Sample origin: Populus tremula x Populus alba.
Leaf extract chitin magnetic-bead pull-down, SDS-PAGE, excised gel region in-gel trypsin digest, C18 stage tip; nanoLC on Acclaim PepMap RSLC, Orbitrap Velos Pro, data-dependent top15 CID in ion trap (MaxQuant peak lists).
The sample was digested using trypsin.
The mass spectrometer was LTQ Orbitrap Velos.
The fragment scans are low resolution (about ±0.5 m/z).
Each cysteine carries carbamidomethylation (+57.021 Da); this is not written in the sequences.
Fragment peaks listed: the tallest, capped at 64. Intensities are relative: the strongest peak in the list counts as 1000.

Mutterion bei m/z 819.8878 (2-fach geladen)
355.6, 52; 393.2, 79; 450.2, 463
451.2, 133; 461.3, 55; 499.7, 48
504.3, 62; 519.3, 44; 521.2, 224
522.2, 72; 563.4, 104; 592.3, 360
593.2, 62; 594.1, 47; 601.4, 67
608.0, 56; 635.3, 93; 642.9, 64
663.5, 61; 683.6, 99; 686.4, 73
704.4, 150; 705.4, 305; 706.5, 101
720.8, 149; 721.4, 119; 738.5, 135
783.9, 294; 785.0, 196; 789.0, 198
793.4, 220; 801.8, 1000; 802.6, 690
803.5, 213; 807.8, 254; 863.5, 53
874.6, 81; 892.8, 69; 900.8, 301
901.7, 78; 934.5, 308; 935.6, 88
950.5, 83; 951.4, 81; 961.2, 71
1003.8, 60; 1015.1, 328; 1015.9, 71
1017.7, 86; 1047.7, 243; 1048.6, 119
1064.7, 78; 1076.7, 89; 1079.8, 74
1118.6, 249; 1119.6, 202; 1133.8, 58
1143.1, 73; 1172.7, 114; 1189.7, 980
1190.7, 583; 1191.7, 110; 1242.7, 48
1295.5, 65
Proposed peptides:
1. NSM(+15.99)LTEEILAAGPNY 90%
Modifications: oxidation on M3; Precursor error: +0.2 ppm; Explained intensity: 44%; Measured neutral mass: 1637.761 Da
Ion assignments: 393.2 (y3+); 450.2 (y4+); 521.2 (y5+); 592.3 (y6+); 705.4 (y7+); 1076.7 (y10+); 563.4 (b5+); 934.5 (b8+); 1047.7 (b9+); 1118.6 (b10+); 1189.7 (b11+); 504.3 (y5-NH3+); 1172.7 (b11-NH3+); 451.2 (y4+ M+1); 522.2 (y5+ M+1); 593.2 (y6+ M+1); 706.5 (y7+ M+1); 935.6 (b8+ M+1); 1048.6 (b9+ M+1); 1119.6 (b10+ M+1); 1190.7 (b11+ M+1)